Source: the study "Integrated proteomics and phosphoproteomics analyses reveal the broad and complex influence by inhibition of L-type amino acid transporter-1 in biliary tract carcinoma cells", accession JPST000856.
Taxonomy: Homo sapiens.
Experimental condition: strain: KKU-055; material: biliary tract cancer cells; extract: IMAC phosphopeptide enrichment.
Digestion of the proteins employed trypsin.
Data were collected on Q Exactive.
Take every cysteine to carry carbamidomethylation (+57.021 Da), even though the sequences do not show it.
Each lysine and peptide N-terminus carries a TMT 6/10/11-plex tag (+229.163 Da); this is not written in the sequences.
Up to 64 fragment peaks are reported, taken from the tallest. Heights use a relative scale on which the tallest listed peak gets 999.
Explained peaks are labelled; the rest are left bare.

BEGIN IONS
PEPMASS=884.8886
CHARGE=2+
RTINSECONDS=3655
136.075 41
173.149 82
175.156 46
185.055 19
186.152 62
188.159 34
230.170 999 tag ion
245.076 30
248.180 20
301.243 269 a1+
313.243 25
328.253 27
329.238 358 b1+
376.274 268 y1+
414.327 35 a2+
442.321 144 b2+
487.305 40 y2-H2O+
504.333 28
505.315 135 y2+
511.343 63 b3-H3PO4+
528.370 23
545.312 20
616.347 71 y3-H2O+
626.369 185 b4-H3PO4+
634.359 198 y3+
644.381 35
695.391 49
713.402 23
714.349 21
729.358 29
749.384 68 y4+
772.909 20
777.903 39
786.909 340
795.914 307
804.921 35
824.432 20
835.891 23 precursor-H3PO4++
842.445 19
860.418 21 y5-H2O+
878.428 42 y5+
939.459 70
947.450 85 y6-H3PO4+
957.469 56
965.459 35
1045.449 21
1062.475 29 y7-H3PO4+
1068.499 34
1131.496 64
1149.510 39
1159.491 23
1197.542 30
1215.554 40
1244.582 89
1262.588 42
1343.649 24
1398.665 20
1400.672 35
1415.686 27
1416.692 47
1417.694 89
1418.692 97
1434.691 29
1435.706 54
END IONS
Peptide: VLS[Phospho]DS[Phospho]EDEEK (99%)
PTMs: phosphorylation on S3 and phosphorylation on S5
Theoretical neutral mass: 1767.7623 Da
Precursor mass error: +0.2 ppm
Share of listed intensity explained: 56%
Bond coverage: 7 of 9
Order not shown by the fragments: S3-S5